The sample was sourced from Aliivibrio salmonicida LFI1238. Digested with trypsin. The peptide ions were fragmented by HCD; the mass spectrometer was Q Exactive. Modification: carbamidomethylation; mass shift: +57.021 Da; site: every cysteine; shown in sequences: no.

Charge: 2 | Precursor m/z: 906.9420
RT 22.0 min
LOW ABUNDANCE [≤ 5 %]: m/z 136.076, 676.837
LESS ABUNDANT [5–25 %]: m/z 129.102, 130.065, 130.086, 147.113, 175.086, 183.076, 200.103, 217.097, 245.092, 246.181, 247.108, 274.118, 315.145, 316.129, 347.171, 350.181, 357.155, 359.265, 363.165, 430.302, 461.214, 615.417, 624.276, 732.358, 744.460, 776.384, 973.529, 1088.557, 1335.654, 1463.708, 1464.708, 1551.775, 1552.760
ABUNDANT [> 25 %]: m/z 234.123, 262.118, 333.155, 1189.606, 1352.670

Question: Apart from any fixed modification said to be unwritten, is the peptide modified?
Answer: No reportable modification.

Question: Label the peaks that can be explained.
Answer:
| m/z | ion |
|---|---|
| 147.113 | y1 +K |
| 246.181 | y2 +V |
| 359.265 | y3 +L |
| 430.302 | y4 +A |
| 615.417 | y6 +GK |
| 744.460 | y7 +E |
| 973.529 | y9 +ND |
| 1088.557 | y10 +D |
| 1189.606 | y11 +T |
| 1352.670 | y12 +Y |
| 676.837 | y12²⁺ |
| 1551.775 | y14 +AQ |
| 776.384 | y14²⁺ |
| 262.118 | b2 +NF |
| 333.155 | b3 +A |
| 461.214 | b4 +Q |
| 624.276 | b5 +Y |
| 129.102 | y1-H2O |
| 130.086 | y1-NH3 |
| 1463.708 | y13-NH3 |
| 732.358 | y13-NH3²⁺ |
| 245.092 | b2-NH3 |
| 315.145 | b3-H2O |
| 316.129 | b3-NH3 |
| 234.123 | a2 |
| 200.103 | int(AQ) |
| 347.171 | int(FAQ) |
| 363.165 | int(AQY) |
| 136.076 | imm. Y |
| 1464.708 | y13-NH3 isotope |

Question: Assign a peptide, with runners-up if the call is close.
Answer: NFAQYTDNDEGKALVK (very high)